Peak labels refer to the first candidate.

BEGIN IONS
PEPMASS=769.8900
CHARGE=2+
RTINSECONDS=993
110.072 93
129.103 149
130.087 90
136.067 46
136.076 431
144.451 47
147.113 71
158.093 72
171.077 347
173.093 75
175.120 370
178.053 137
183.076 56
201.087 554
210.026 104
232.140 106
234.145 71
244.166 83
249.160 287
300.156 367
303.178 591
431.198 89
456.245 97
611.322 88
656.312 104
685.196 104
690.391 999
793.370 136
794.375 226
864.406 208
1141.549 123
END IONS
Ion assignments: 175.120: y1, 303.178: y3, 656.312: y6, 793.370: y7, 864.406: y8, 201.087: b2, 300.156: b3, 158.093: y1-NH3, 183.076: b2-H2O, 173.093: a2, 110.072: Imm-H, 136.076: Imm-Y
Putative peptide: EAVVYLAHTHDGAR
Confidence: 99%
Modified residues: none
Formula: C67H103N21O21
Mass error: +1.1 ppm
Bond coverage: 7 of 13
Source protein: Pumilio homolog 3 (PUM3, Q15397)
Taxon: Homo sapiens

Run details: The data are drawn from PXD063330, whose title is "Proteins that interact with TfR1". Sample organism: Homo sapiens. Conditions of this sample: material: cell lysate immunoprecipitate; genotype: stable Flag-TfR1 expression; treatment: anti-Flag pull-down (bait Flag-TfR1); extract: anti-Flag immunoprecipitation, gel-excised tryptic digest. Digestion protease: trypsin. Precursors were fragmented using HCD; instrument: Q Exactive.